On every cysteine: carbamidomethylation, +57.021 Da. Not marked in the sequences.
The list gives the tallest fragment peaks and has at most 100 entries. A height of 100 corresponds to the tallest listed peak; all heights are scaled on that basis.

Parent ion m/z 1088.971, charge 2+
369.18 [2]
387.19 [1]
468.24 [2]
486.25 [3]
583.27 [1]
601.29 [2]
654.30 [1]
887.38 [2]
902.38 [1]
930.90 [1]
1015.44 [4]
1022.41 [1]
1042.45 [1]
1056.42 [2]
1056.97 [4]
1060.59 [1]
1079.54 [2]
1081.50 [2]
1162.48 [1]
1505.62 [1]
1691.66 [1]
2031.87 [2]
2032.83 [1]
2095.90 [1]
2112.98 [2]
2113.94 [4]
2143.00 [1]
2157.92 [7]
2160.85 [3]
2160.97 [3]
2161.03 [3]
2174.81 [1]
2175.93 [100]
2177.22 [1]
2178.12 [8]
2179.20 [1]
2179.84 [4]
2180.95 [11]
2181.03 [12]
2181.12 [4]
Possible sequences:
#1 EGTVVDADDLM[Oxidation]QEM[Oxidation]YETAK | 0.90
Modified residues: oxidation on M11 and oxidation on M14
Formula: C89H141N21O38S2
Calculated monoisotopic mass: 2175.9188 Da
Bonds covered: 8 of 18
Protein match: Arginine--tRNA ligase (argS, A0A3M7L5K2)
Protein's organism: Chryseobacterium nematophagum
Precursor neutral mass: 2175.927 Da
Residues the ladder does not order: E1-V4, E13-K19
Annotated peaks: y7 (887.38); y12 (1505.62); y14 +DA (1691.66); b4 (387.19); b5 +V (486.25); b6 +D (601.29); b9 +ADD (902.38); b10 +L (1015.44); b11 +M[Oxidation] (1162.48); b4-H2O (369.18); b5-H2O (468.24); b6-H2O (583.27); b7-H2O (654.30); p-CH4SO++ (1056.97)

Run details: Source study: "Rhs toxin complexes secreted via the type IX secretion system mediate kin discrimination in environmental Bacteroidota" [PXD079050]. Origin (species): Chryseobacterium nematophagum. The protease here was trypsin. For these measurements the instrument was timsTOF HT.